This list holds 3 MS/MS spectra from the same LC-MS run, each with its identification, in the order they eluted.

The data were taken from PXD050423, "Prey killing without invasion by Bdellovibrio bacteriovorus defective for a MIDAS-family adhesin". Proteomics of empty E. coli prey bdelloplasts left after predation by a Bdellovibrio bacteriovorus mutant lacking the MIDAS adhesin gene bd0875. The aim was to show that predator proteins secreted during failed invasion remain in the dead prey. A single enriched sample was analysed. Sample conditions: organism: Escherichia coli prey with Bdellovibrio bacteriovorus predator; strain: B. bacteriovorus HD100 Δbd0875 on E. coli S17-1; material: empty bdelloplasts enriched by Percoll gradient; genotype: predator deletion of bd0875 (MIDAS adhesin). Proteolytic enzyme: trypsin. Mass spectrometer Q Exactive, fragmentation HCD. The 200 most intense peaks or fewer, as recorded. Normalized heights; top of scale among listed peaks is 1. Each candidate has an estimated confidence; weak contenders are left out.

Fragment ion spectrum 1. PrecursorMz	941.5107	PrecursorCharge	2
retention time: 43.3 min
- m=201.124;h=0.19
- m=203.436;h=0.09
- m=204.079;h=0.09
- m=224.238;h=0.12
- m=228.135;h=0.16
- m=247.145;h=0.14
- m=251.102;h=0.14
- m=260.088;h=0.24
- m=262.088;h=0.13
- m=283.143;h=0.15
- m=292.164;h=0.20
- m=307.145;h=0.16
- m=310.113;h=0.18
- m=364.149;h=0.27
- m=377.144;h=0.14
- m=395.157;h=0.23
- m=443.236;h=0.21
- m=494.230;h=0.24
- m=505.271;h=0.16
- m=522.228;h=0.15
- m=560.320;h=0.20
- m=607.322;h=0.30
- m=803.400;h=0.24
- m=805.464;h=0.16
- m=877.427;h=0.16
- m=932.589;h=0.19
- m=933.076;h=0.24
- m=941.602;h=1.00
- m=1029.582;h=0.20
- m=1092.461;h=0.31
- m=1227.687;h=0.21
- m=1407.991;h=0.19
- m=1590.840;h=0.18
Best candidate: YKAEYVVILAGDHIYK, probability 0.90
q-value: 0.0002
Labelled peaks: {"292.164": "b2", "310.113": "int. GDH", "364.149": "int. AEY", "560.320": "y4", "803.400": "y7", "1029.582": "y9", "1227.687": "y11", "1590.840": "y14"}

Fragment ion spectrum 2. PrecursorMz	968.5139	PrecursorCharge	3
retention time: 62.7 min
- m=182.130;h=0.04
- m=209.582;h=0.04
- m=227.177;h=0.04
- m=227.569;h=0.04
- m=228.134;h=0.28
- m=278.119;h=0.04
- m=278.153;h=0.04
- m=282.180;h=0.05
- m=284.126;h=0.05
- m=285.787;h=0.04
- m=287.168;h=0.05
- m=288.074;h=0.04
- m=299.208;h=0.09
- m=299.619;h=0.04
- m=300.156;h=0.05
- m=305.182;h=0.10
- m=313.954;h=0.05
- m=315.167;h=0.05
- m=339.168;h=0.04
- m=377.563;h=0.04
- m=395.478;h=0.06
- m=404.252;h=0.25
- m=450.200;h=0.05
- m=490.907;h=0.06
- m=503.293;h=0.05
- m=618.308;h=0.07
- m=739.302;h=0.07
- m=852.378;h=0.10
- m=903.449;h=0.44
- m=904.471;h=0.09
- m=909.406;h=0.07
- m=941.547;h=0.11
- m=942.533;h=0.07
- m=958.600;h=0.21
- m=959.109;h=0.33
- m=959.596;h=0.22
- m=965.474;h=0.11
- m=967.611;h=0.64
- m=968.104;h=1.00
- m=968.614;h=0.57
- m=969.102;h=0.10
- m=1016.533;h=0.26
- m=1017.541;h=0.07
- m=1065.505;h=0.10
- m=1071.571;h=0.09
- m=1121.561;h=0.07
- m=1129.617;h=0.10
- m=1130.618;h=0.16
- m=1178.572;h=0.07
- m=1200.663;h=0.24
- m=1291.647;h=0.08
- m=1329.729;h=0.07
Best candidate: GLGVSGEAEGHALLLGNQALLNEQQVGTK, probability 0.90
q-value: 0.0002
Labelled peaks: {"227.177": "int. LL", "228.134": "b3", "287.168": "y3-H2O", "305.182": "y3", "404.252": "y4", "903.449": "y8", "1016.533": "y9", "1017.541": "y9 M+1", "1065.505": "b12", "1129.617": "y10", "1178.572": "b13", "1200.663": "y11", "1291.647": "b14"}

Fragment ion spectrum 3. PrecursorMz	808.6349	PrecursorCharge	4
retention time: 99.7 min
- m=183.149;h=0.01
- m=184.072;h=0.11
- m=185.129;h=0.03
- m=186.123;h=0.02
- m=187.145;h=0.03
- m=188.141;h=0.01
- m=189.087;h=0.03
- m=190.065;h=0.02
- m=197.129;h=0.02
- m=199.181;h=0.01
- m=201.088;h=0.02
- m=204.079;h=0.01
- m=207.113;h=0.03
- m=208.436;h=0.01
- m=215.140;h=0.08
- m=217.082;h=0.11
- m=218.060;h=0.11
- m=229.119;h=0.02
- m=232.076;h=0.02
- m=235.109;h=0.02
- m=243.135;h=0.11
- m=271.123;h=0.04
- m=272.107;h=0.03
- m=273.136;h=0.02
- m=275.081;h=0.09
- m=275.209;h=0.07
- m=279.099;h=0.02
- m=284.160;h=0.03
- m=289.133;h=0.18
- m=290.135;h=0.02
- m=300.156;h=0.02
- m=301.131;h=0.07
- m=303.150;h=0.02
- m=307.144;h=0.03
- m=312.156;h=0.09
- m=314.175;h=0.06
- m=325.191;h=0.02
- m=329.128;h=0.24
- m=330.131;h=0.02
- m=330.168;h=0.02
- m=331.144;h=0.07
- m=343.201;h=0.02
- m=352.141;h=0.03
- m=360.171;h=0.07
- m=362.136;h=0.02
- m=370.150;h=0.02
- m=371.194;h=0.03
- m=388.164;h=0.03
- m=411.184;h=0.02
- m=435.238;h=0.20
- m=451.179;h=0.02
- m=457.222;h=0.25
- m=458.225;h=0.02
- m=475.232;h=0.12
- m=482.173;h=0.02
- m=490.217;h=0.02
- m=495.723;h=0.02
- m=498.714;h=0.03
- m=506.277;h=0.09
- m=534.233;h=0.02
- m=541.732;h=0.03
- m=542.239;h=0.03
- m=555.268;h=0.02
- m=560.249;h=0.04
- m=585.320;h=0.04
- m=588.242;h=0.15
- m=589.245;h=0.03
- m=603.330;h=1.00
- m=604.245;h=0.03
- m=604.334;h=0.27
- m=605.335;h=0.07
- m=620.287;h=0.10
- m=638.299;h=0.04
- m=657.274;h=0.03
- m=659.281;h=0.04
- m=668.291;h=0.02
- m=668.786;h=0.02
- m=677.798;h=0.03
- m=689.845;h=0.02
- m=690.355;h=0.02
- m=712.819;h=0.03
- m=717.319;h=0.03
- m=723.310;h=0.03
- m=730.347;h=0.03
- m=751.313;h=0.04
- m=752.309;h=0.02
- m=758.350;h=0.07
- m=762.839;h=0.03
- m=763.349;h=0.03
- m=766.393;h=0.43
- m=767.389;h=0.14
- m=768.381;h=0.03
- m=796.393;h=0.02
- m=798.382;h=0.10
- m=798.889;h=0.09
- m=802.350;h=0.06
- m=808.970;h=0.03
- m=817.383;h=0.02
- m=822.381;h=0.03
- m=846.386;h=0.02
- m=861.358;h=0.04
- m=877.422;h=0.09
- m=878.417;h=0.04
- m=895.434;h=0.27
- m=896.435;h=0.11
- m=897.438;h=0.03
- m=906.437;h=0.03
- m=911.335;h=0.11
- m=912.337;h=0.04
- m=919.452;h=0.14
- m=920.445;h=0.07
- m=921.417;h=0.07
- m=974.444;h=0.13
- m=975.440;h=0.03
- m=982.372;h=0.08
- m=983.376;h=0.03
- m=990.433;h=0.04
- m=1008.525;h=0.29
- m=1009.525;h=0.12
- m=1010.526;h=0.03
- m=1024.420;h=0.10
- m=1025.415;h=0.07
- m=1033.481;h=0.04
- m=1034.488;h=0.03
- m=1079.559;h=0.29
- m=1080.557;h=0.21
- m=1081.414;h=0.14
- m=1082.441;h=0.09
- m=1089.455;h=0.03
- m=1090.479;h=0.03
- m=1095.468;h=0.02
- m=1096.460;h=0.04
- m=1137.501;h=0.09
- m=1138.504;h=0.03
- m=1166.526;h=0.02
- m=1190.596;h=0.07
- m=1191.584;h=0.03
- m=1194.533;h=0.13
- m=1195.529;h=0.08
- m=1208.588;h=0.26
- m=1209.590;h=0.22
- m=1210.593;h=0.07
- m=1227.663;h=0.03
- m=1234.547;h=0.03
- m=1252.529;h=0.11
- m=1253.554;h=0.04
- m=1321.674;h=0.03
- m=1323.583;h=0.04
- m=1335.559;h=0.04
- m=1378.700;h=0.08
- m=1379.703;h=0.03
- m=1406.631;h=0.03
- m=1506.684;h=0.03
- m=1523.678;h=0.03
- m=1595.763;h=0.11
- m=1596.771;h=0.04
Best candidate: VAYDTAHYC(+57.02)LLDTLGC(+57.02)GLEALEYPAC(+57.02)KK, probability 0.99
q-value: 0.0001
Labelled peaks: {"185.129": "int. AL", "187.145": "int. TL-CO", "189.087": "int. DT-CO", "190.065": "int. GC(+57.02)-CO", "197.129": "int. TL-H2O", "201.088": "int. EA", "204.079": "int. AC(+57.02)-CO", "207.113": "int. AY-CO", "215.140": "int. TL", "217.082": "int. DT", "218.060": "int. GC(+57.02)", "229.119": "int. LD", "232.076": "int. AC(+57.02)", "235.109": "int. AY", "243.135": "int. LE", "273.136": "int. HY-CO", "275.081": "int. GC(+57.02)G", "275.209": "y2", "279.099": "int. YD", "289.133": "int. C(+57.02)K", "290.135": "int. C(+57.02)K M+1", "300.156": "int. GLE", "301.131": "int. HY", "312.156": "int. LDT-H2O", "329.128": "int. PAC(+57.02)", "330.131": "int. PAC(+57.02) M+1", "330.168": "int. LDT", "331.144": "int. LGC(+57.02)", "360.171": "int. AC(+57.02)K", "371.194": "int. GLEA", "388.164": "int. LGC(+57.02)G", "435.238": "y3", "457.222": "int. PAC(+57.02)K", "458.225": "int. PAC(+57.02)K M+1", "506.277": "y4", "603.330": "y5", "604.334": "y5 M+1", "605.335": "y5 M+2", "758.350": "b7", "766.393": "y6", "767.389": "y6 M+1", "798.382": "y14^2+", "798.889": "y14^2+ M+1", "877.422": "y7-H2O", "895.434": "y7", "896.435": "y7 M+1", "897.438": "y7 M+2", "921.417": "b8", "1008.525": "y8", "1009.525": "y8 M+1", "1010.526": "y8 M+2", "1079.559": "y9", "1080.557": "y9 M+1", "1166.526": "a10", "1190.596": "y10-H2O", "1191.584": "y10-NH3", "1194.533": "b10", "1195.529": "b10 M+1", "1208.588": "y10", "1209.590": "y10 M+1", "1210.593": "y10 M+2", "1321.674": "y11", "1378.700": "y12", "1379.703": "y12 M+1", "1523.678": "b13", "1595.763": "y14", "1596.771": "y14 M+1"}